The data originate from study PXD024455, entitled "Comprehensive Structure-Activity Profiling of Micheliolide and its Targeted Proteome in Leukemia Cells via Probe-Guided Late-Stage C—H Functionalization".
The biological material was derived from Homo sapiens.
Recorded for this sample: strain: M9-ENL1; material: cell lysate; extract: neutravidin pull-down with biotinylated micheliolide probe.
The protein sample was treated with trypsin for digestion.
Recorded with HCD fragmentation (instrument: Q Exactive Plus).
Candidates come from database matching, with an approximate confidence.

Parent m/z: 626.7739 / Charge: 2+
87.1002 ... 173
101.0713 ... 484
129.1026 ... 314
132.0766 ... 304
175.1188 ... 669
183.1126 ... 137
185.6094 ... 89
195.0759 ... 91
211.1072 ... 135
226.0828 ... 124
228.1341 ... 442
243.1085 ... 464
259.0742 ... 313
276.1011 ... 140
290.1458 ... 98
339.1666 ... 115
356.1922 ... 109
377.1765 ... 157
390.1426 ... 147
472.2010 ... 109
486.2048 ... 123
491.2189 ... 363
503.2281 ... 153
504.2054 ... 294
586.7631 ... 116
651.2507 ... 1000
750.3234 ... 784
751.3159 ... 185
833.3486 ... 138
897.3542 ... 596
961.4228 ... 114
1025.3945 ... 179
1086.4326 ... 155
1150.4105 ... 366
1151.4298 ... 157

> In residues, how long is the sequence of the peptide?
10 residues long.

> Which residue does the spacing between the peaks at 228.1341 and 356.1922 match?
Here the gap is 128.0581, a match for glutamine (Q) with its residue mass of 128.0586.

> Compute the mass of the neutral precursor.
1251.533 Da, i.e. (m/z − 1.00728) × 2.

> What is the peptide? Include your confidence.
INQM[+15.9949]VC[+57.0215]NSDR
How sure: 0.99
Competing matches: nothing close

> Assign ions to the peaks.
ion	m/z
immonium Q	101.0713
y1	175.1188
b2-NH3	211.1072
b2	228.1341
int. NQ	243.1085
int. QM[+15.9949]	276.1011
y2	290.1458
b3-NH3	339.1666
b3	356.1922
y3	377.1765
int. NQM[+15.9949]	390.1426
b4-NH3	486.2048
y4	491.2189
b4	503.2281
y8-H2O 2+	504.2054
y5	651.2507
y6	750.3234
y7	897.3542

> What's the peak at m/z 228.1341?
It is b2 at m/z 228.1341: the first 2 residues (IN), charge 1+.